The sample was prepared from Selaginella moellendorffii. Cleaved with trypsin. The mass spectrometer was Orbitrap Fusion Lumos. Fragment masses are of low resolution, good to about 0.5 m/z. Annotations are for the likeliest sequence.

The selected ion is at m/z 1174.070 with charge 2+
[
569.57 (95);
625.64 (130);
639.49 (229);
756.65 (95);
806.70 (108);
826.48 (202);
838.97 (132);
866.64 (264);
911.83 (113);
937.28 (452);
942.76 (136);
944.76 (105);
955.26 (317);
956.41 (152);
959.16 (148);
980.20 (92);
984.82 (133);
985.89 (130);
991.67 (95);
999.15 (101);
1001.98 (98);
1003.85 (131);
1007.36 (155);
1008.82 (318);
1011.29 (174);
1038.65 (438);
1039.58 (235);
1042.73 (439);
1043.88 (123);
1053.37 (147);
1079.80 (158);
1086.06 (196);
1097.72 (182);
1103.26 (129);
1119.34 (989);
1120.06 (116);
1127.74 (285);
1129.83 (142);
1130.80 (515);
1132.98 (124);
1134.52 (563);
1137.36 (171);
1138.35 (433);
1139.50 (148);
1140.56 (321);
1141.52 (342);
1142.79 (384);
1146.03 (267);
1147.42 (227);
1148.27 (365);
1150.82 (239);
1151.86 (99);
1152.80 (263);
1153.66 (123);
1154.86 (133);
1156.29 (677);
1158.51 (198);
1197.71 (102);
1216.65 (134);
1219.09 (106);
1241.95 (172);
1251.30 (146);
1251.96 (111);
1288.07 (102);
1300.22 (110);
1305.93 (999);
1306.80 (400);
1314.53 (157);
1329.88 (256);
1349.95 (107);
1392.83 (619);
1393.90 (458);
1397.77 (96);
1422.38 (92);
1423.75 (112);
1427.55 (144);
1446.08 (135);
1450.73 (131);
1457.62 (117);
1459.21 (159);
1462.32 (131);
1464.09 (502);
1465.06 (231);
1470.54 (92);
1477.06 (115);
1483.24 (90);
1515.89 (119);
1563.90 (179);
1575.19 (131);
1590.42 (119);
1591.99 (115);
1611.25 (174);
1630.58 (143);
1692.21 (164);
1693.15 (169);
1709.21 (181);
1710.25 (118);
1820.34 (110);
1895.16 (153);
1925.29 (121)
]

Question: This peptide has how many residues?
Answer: Its length is 22 residues.

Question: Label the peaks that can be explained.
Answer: y5 at 639.49, y9 at 1008.82, y10 +A at 1079.80, y12 +PE at 1305.93, y13 +S at 1392.83, y14 +A at 1464.09, y15 +Q at 1591.99, y19^2+ at 1003.85, b7 at 756.65, b10 +QAS at 1042.73, b17 at 1709.21, b19 +SE at 1925.29, y9-17 at 991.67, y7 or b8-18 at 866.64, b10 isotope at 1043.88, y12 isotope at 1306.80, y13 isotope at 1393.90, y14 isotope at 1465.06, b17 isotope at 1710.25

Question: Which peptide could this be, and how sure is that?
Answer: EVLEALTQASPEAAANISEEM(+15.99)K - 99%